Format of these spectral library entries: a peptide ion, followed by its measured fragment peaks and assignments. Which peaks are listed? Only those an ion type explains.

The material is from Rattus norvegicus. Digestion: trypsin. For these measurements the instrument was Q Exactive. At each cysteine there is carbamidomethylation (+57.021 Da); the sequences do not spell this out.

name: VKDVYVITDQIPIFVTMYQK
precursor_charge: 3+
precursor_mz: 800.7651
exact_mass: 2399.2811
mz: [120.080,129.102,136.075,211.144,217.082,244.092,275.169,345.139,358.213,378.162,438.236,442.268,457.281,477.231,563.799,564.304,569.270,605.334,670.326,689.362,704.388,769.381,817.487,916.454,1029.549,1126.612,1127.581,1161.597]
relInt: [25.1,34.0,47.2,53.2,17.1,16.6,12.6,27.2,32.3,13.5,25.0,17.7,17.8,17.4,16.1,18.5,20.2,25.0,40.3,15.2,43.5,31.4,36.0,79.7,17.0,100.0,83.9,34.6]
annotation: ["F immonium","y1-H2O","Y immonium","b2-NH3","int(TD)","int(DQ)","y2","int(TDQ)","int(PIF)","int(DVY)","y3","b4","int(PIFV)","int(DVYV)","y9++","y9++ isotope","y4","b5","y5","int(PIFVTM)","b6","y6","b7","y7","y8","y9","b19++","b10"]
Certainty: firm

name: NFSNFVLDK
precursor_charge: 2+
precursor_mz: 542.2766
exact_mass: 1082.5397
mz: [120.081,129.103,130.087,147.113,202.082,234.122,245.089,262.116,262.141,331.140,349.153,361.185,375.224,448.222,474.291,621.359,735.403,822.434]
relInt: [95.9,17.6,12.5,24.7,23.8,100.0,12.3,18.9,28.6,5.8,43.6,10.2,39.2,16.1,18.1,12.7,16.0,45.4]
annotation: ["F immonium","y1-H2O","y1-NH3","y1","int(SN)","a2","b2-NH3","b2","y2","b3-H2O","b3","int(NFV)","y3","int(SNFV)","y4","y5","y6","y7"]
Certainty: firm

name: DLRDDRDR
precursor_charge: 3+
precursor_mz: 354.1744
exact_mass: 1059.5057
mz: [175.118,201.122,223.627,270.193,272.134,272.628,281.141,290.144,315.833,338.650,385.216,387.161,408.187,500.247]
relInt: [50.6,43.9,26.3,5.8,10.7,6.2,100.0,24.9,12.4,8.3,43.7,8.6,9.0,57.6]
annotation: ["y1","a2","y3++","int(LR)","y2-H2O","y4-NH3++","y4++","y2","y7+++","y5++","b3","int(RDD)","y6-NH3++","b4"]
Certainty: good
Next best: DRLDDRDR [speculative]

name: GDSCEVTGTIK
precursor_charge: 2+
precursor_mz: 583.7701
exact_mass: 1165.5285
mz: [129.102,130.086,133.042,145.061,147.113,173.054,242.079,260.198,377.114,418.267,519.309,618.383,729.407,747.431,907.443,994.490]
relInt: [41.5,29.8,42.5,18.1,55.7,39.5,14.5,29.9,21.0,44.7,100.0,89.7,29.4,98.3,29.5,19.4]
annotation: ["y1-H2O","y1-NH3","C(cam) immonium","a2","y1","b2","b3-H2O","y2","int(SCE)","y4","y5","y6","y7-H2O","y7","y8","y9"]
Certainty: firm